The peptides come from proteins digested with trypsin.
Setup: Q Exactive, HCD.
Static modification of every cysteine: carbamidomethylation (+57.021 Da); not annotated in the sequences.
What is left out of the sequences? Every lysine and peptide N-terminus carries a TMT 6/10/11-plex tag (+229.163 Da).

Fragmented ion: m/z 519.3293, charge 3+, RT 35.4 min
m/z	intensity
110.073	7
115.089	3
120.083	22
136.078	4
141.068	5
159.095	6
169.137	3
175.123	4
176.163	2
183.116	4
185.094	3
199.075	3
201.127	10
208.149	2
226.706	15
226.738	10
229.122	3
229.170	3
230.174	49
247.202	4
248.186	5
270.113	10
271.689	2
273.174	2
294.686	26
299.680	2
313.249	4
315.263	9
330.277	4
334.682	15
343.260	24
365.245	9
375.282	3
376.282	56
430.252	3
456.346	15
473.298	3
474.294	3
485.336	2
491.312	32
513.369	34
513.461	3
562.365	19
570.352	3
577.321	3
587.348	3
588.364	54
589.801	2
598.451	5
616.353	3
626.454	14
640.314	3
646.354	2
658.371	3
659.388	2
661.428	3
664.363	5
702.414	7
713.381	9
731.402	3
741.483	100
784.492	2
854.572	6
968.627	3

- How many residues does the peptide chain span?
  It contains 10 residues.

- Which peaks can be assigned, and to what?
    376.282 y1
  491.312 y2
  588.364 y3
  294.686 y3 2+
  702.414 y4
  343.260 b1
  456.346 b2
  513.369 b3
  626.454 b4
  741.483 b5
  854.572 b6
  473.298 y2-H2O
  570.352 y3-H2O
  315.263 a1
  598.451 a4
  201.127 internal-ID-CO
  229.122 internal-ID
  230.174 tag ion

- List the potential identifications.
  IIGIDINPDK
How sure: 0.99

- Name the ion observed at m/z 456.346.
  m/z 456.346 = b2; the first 2 residues (II), charge 1+.

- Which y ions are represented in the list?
  y1, y2, y3 and y4.

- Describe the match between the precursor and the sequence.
  Error +17.6 ppm vs. calculated m/z 519.3202.

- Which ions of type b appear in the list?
  b1, b2, b3, b4, b5 and b6.